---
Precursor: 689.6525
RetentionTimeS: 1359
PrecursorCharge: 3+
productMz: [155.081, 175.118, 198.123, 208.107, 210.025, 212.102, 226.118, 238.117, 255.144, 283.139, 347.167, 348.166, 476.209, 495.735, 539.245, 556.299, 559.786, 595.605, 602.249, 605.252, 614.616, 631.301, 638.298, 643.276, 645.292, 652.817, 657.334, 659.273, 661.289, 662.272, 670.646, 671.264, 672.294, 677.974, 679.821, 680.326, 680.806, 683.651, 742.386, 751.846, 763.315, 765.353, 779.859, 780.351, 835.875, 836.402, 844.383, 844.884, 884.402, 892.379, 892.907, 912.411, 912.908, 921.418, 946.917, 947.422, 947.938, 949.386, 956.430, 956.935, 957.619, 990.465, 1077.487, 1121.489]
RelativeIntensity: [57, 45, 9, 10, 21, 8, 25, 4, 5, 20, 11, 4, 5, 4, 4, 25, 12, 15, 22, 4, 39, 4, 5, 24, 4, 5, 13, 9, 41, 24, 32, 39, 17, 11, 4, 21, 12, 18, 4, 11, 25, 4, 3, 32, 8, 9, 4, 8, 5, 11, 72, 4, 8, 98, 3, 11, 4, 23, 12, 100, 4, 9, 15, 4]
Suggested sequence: GPAGPQGPRGDKGETGEQ(+0.98)GDR
Match probability: 0.99
PTMs: deamidation on Q18
Chemical formula: C82H131N29O34
Precursor mass error: -2.7 ppm
Share of listed intensity explained: 68%
Protein: Collagen alpha-1(I) chain (COL1A1, P02452)
Protein positions: 1085-1105
Measured neutral mass: 2065.936 Da
Labelled peaks: [(155.081, "b2"), (175.118, "y1"), (198.123, "a3"), (208.107, "b3-H2O"), (226.118, "b3"), (255.144, "a4"), (283.139, "b4"), (347.167, "y3"), (476.209, "y4"), (495.735, "b11++"), (539.245, "y10++"), (559.786, "b12++"), (605.252, "y5"), (614.616, "y18+++"), (638.298, "y19+++"), (645.292, "b8-NH3"), (652.817, "b14++"), (662.272, "y6"), (670.646, "y20+++"), (683.651, "prec-H2O+++"), (751.846, "y14++"), (763.315, "y7"), (780.351, "y15++"), (835.875, "y16-NH3++"), (844.383, "y16++"), (844.884, "y16++ isotope"), (884.402, "y17-NH3++"), (892.907, "y17++"), (912.411, "y18-H2O++"), (912.908, "y18-NH3++"), (921.418, "y18++"), (946.917, "b20++"), (947.938, "y19-H2O++"), (949.386, "y9"), (956.935, "y19++"), (990.465, "b11"), (1077.487, "y10")]

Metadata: This one is from Homo sapiens. Sample details: material: lung tissue; clinical group: lung adenocarcinoma tumor; method: nanoLC-MS/MS, Q Exactive Plus, data-dependent, label-free. The proteins were cleaved with trypsin. The experiment used HCD for fragmentation.